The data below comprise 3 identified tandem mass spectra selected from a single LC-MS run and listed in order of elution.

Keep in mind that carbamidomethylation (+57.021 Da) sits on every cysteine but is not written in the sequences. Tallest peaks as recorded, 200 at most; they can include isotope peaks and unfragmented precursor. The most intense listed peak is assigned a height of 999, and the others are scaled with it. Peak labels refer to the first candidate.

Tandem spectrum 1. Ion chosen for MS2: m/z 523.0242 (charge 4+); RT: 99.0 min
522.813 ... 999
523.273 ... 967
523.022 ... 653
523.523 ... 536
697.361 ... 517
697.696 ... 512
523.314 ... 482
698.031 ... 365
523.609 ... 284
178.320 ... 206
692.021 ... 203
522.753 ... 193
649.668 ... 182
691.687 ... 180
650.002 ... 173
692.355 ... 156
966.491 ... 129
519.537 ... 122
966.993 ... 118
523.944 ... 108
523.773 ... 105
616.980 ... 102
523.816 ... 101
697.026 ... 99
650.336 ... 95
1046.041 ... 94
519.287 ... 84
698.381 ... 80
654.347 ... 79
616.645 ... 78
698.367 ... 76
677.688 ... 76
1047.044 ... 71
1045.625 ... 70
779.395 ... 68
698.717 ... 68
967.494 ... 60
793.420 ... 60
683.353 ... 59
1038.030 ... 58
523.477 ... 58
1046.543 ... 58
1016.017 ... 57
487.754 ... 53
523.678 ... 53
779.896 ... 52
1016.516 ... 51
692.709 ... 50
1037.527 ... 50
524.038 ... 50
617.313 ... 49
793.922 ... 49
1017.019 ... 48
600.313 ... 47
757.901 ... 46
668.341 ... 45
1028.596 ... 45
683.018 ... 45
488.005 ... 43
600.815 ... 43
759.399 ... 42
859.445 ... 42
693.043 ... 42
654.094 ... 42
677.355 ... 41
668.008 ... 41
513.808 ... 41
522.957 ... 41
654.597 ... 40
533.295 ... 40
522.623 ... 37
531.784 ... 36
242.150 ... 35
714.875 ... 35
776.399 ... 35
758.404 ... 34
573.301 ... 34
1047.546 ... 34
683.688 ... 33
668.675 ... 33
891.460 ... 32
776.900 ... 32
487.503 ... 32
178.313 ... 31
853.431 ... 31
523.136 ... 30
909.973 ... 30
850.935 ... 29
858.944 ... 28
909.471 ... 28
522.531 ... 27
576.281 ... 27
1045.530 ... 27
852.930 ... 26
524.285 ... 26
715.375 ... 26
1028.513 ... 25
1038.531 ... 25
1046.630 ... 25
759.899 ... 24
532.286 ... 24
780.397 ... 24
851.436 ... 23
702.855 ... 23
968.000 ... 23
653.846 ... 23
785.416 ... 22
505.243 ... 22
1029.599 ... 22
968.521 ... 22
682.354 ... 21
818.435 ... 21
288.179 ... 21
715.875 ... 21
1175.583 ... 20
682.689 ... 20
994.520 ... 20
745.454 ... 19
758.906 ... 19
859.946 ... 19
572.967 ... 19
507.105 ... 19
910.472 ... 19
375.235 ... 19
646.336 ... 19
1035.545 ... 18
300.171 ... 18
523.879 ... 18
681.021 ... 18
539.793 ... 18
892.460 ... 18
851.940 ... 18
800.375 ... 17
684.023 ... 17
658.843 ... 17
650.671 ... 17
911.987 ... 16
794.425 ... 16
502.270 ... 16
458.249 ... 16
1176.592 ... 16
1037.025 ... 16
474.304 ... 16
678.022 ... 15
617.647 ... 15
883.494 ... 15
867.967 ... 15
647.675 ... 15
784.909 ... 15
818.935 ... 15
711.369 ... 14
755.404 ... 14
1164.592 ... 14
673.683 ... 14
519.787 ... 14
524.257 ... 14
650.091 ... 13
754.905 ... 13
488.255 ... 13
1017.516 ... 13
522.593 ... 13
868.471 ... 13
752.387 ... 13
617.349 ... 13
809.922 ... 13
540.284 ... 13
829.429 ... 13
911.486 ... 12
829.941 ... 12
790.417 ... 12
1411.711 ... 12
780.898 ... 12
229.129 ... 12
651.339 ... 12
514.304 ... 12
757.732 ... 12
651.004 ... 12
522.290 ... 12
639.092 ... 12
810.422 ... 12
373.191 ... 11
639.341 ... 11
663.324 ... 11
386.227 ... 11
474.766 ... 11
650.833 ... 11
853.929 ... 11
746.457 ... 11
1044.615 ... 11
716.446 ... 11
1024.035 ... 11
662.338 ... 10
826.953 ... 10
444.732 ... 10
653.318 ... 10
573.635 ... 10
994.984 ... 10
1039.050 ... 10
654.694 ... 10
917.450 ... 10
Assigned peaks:
539.793 y8^2
658.843 y10^2
858.944 y14^2
572.967 y14^3
616.645 y15^3
649.668 y16^3
487.503 y16^4
386.227 z3
533.295 z4
662.338 z5
458.249 z7^2
531.784 z8^2
600.313 z9^2
757.901 z12^2
793.420 z13^2
850.935 z14^2
668.008 z17^3
242.150 b3
373.191 b4
1411.711 b13
505.243 c5
576.281 c6
790.417 c8
891.460 c9
1175.583 c11
714.875 c13^2
779.395 c14^2
852.930 c15^2
909.471 c16^2
966.491 c17^2
523.022 prec^4
697.026 prec^3
487.754 y16^4 13C
488.005 y16^4 13C2
488.255 y16^4 13C3
523.273 prec^4 13C
523.523 prec^4 13C2
523.773 prec^4 13C3
532.286 z8^2 13C
573.301 y14^3 13C
573.635 y14^3 13C2
600.815 z9^2 13C
616.980 y15^3 13C
617.313 y15^3 13C2
617.647 y15^3 13C3
650.002 y16^3 13C
650.336 y16^3 13C2
650.671 y16^3 13C3
668.341 z17^3 13C
668.675 z17^3 13C2
715.375 c13^2 13C
715.875 c13^2 13C2
758.404 z12^2 13C
758.906 z12^2 13C2
779.896 c14^2 13C
780.397 c14^2 13C2
780.898 c14^2 13C3
793.922 z13^2 13C
794.425 z13^2 13C2
851.436 z14^2 13C
851.940 z14^2 13C2
853.431 c15^2 13C
853.929 c15^2 13C2
859.445 y14^2 13C
859.946 y14^2 13C2
892.460 c9 13C
909.973 c16^2 13C
910.472 c16^2 13C2
966.993 c17^2 13C
967.494 c17^2 13C2
968.000 c17^2 13C3
1176.592 c11 13C
Peptide matches: {"AAVMDALTTHFRPEFINR": "secure, 99%"}
Theoretical neutral mass: 2088.0575 Da
Error: +4.9 ppm
Intensity explained: 40%
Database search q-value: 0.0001

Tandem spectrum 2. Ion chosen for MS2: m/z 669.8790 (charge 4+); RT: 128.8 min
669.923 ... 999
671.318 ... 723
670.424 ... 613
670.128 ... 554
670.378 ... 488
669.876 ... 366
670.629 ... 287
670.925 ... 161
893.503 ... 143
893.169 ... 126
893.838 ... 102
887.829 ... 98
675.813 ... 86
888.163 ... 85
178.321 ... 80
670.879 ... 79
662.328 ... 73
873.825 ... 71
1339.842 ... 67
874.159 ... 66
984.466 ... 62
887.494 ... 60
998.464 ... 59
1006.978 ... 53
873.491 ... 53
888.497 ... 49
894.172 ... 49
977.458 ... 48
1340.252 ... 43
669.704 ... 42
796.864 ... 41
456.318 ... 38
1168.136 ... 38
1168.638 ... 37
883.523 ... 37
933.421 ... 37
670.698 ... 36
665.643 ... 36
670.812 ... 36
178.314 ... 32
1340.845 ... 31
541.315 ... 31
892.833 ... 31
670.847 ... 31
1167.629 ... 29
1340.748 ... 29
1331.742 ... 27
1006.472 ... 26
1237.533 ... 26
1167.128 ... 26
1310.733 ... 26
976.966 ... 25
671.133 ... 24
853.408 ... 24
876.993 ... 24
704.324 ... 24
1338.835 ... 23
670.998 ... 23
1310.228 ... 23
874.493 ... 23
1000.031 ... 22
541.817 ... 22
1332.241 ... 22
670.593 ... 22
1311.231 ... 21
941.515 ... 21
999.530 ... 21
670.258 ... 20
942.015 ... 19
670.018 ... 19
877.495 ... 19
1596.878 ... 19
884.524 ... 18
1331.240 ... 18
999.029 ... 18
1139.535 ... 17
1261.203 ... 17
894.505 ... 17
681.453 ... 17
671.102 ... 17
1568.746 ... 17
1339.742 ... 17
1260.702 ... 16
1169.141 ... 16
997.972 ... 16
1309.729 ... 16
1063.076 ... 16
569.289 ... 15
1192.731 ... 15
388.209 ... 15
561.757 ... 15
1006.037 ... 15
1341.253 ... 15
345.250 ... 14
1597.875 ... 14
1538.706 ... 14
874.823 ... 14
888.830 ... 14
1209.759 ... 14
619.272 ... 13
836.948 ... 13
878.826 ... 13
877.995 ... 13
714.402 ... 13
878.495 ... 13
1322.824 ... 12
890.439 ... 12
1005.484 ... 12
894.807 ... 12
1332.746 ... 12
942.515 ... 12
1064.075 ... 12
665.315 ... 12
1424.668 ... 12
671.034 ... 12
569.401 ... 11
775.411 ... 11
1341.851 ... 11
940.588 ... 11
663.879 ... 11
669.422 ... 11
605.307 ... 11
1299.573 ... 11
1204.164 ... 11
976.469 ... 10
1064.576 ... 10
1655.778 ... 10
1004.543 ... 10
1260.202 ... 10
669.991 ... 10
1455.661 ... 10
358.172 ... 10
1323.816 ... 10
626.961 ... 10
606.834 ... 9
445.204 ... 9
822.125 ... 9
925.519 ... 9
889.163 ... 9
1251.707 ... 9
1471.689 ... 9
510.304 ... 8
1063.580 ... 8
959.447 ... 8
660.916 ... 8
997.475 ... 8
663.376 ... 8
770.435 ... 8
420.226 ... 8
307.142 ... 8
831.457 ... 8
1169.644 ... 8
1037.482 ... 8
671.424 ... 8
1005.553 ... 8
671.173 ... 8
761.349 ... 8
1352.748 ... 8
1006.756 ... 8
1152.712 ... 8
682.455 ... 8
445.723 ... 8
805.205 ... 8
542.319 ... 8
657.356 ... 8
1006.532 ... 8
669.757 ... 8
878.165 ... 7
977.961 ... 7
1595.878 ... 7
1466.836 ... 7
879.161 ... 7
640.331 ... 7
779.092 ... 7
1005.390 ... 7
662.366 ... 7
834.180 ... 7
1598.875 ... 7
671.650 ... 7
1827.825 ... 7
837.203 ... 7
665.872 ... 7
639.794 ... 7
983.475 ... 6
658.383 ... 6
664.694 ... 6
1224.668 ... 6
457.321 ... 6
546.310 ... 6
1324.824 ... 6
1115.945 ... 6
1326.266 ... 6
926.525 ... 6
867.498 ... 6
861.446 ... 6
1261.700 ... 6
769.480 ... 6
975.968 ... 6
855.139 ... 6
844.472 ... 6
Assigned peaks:
770.435 y13^2
546.310 y14^3
855.139 y22^3
681.453 z6
925.519 z8
541.315 z9^2
606.834 z10^2
663.376 z11^2
867.498 z15^2
1167.128 z20^2
345.250 c3
1251.707 c11
1352.748 c12
1596.878 c14
941.515 c16^2
999.029 c17^2
1063.076 c18^2
779.092 c20^3
1260.202 c22^2
682.455 z6+H
926.525 z8+H
1595.878 c14-H
669.876 prec^4
892.833 prec^3
541.817 z9^2 13C
542.319 z9^2 13C2
663.879 z11^2 13C
942.015 c16^2 13C
942.515 c16^2 13C2
999.530 c17^2 13C
1000.031 c17^2 13C2
1063.580 c18^2 13C
1064.075 c18^2 13C2
1064.576 c18^2 13C3
1167.629 z20^2 13C
1168.136 z20^2 13C2
1168.638 z20^2 13C3
1260.702 c22^2 13C
1261.203 c22^2 13C2
1261.700 c22^2 13C3
1597.875 c14 13C
1598.875 c14 13C2
Peptide matches: {"LTLNPTWTIPPTIMREDKLPAIR": "probable, 90%"}
Theoretical neutral mass: 2675.4833 Da
Error: +1.3 ppm
Intensity explained: 12%
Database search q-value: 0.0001

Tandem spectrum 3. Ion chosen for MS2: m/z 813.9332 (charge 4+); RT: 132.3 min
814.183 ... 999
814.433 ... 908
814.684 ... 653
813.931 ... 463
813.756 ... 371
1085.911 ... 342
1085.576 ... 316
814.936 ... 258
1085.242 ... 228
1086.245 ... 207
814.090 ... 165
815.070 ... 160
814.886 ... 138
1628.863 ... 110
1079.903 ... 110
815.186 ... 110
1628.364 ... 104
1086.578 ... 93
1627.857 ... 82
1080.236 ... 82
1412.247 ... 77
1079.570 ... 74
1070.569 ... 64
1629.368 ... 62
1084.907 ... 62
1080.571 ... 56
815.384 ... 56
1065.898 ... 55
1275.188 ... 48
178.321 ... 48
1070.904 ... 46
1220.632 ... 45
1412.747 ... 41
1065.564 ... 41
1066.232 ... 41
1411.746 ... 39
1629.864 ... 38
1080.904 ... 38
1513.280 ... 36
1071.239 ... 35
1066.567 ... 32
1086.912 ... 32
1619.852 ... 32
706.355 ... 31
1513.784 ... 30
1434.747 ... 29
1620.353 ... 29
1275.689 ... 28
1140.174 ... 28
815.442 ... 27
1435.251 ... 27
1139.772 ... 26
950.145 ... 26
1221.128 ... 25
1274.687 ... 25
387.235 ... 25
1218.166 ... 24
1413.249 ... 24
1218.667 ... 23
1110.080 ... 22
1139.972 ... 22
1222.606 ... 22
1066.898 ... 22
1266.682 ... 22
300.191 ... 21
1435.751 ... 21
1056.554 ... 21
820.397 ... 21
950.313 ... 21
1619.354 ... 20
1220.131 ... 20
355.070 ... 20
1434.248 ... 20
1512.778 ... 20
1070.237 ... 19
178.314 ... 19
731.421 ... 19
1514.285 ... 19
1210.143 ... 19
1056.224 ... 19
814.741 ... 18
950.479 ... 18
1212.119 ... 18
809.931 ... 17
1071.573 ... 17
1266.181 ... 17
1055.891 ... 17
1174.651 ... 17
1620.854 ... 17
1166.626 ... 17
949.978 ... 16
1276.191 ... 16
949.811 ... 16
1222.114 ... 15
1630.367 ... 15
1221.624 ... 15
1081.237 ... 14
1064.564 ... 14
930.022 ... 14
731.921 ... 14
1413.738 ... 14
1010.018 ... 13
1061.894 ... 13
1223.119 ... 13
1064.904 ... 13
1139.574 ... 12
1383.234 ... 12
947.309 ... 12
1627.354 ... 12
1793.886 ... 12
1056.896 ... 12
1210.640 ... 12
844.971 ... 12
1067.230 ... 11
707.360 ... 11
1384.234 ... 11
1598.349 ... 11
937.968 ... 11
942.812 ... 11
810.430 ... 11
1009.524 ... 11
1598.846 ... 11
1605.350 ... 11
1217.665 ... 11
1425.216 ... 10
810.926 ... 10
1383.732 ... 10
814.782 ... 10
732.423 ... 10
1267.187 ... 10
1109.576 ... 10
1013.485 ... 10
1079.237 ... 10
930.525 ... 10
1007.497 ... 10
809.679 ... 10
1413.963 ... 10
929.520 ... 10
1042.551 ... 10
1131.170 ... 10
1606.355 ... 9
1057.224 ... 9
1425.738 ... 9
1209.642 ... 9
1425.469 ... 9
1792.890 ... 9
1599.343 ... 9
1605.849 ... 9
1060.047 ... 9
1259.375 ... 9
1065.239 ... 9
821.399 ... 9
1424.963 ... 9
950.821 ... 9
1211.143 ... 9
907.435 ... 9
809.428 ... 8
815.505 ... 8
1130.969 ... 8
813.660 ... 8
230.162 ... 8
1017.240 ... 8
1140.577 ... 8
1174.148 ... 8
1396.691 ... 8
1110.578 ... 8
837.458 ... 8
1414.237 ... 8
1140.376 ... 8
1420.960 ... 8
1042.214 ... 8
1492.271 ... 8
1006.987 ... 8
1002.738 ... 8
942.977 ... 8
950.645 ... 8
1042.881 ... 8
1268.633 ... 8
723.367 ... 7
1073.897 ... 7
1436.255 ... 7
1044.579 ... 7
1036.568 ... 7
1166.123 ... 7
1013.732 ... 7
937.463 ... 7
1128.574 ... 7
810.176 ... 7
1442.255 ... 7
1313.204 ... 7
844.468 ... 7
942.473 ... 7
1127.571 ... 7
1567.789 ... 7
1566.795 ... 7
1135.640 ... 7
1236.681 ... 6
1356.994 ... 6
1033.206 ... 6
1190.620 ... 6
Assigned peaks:
1442.255 y26^2
230.162 z2
723.367 z6
1036.568 z9
1135.640 z10
1236.681 z11
731.421 z13^2
844.468 z15^2
929.520 z17^2
1174.148 z21^2
1217.665 z22^2
1274.687 z23^2
1434.248 z26^2
1055.891 z29^3
387.235 c4
706.355 c7
820.397 c8
907.435 c9
1268.633 c12
1396.691 c13
1566.795 c15
1792.890 c17
1009.524 c19^2
1060.047 c20^2
1109.576 c21^2
1166.123 c22^2
1209.642 c23^2
1266.181 c24^2
1383.234 c26^2
1411.746 c27^2
1512.778 c28^2
837.458 z7+H
809.428 prec-H2O^4
809.679 prec-NH3^4
813.931 prec^4
1084.907 prec^3
300.191 internal VLS
707.360 c7 13C
731.921 z13^2 13C
732.423 z13^2 13C2
809.931 prec-NH3^4 13C
810.176 prec-NH3^4 13C2
810.430 prec-NH3^4 13C3
814.183 prec^4 13C
814.433 prec^4 13C2
814.684 prec^4 13C3
821.399 c8 13C
844.971 z15^2 13C
930.022 z17^2 13C
930.525 z17^2 13C2
1010.018 c19^2 13C
1056.224 z29^3 13C
1056.554 z29^3 13C2
1056.896 z29^3 13C3
1085.242 prec^3 13C
1085.576 prec^3 13C2
1085.911 prec^3 13C3
1110.080 c21^2 13C
1110.578 c21^2 13C2
1166.626 c22^2 13C
1174.651 z21^2 13C
1210.143 c23^2 13C
1210.640 c23^2 13C2
1211.143 c23^2 13C3
1218.166 z22^2 13C
1218.667 z22^2 13C2
1266.682 c24^2 13C
1267.187 c24^2 13C2
1275.188 z23^2 13C
1275.689 z23^2 13C2
1276.191 z23^2 13C3
1383.732 c26^2 13C
1384.234 c26^2 13C2
1412.247 c27^2 13C
1412.747 c27^2 13C2
1413.249 c27^2 13C3
1434.747 z26^2 13C
1435.251 z26^2 13C2
1435.751 z26^2 13C3
1513.280 c28^2 13C
1513.784 c28^2 13C2
1514.285 c28^2 13C3
1567.789 c15 13C
1793.886 c17 13C
Peptide matches: {"AALNSMTNSFITQLGEPKPTVLSLHPGW[Oxidation]VK": "probable, 95%"}
Theoretical neutral mass: 3251.7013 Da
Error: +0.7 ppm
Intensity explained: 57%

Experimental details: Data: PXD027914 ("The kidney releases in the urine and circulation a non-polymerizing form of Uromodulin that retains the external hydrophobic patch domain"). The study asks whether a non-polymerizing form of uromodulin that keeps the external hydrophobic patch (THP+EHP) exists in urine and serum. Uromodulin was immunoprecipitated from human urine (after removing polymerizing THP) or from serum and digested with trypsin or chymotrypsin to map its C terminus by LC-MS/MS with different fragmentation modes. Conditions of this sample: organism: Homo sapiens; method: Orbitrap Fusion Lumos, trypsin digest, EThcD. Enzyme used for proteolysis: trypsin. Fragmentation = EThcD.